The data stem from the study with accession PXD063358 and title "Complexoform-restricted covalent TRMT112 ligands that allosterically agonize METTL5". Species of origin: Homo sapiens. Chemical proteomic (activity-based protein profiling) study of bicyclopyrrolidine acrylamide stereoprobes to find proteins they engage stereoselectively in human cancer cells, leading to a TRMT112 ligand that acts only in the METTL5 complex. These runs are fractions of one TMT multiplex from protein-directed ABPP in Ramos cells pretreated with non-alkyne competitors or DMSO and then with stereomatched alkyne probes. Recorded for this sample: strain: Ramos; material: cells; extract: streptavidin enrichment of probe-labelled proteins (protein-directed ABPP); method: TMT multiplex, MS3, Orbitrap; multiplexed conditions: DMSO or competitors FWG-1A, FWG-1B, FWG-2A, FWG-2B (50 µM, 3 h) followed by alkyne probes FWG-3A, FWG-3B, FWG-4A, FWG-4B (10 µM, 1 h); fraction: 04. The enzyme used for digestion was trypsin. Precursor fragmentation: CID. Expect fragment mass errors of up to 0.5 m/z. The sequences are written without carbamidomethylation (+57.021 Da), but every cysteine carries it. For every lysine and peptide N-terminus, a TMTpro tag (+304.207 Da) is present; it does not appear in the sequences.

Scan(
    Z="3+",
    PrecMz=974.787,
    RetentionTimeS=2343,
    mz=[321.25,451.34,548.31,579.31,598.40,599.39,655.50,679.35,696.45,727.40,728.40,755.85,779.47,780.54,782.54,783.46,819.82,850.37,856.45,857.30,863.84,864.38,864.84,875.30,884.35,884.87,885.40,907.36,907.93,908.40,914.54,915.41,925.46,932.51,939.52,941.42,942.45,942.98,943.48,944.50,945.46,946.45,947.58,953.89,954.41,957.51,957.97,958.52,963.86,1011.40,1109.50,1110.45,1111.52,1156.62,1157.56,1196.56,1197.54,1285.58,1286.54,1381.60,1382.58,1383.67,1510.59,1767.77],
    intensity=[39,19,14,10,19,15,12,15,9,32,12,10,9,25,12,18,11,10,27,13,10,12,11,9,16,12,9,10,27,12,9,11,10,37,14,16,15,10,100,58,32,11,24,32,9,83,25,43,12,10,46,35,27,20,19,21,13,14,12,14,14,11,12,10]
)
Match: AGDMGNCVSGQQQEGGVSEEM[Oxidation]K - confident
Formula: C104[13C]14H194N30[15N]4O45S3; Explained intensity: 45%; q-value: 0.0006; Observed mass: 2921.339 Da; Residues whose order the peaks leave open: A1-D3, G5-N6, C7-V8, G10-Q11, G15-V17
Identified fragments: 451.34 is y1, 548.31 is b3, 598.40 is y2, 679.35 is b4, 727.40 is y3, 728.40 is y3 iso1, 819.82 is b13++, 850.37 is b6, 856.45 is y4, 857.30 is y4 iso1, 864.38 is y13++, 884.35 is b14++, 907.36 is y14++, 925.46 is y5-H2O, 943.48 is y5, 944.50 is y5 iso1, 1109.50 is b8, 1110.45 is b8 iso1, 1156.62 is y8, 1157.56 is y8 iso1, 1196.56 is b9, 1197.54 is b9 iso1, 1285.58 is y9, 1286.54 is y9 iso1, 1381.60 is b11, 1382.58 is b11 iso1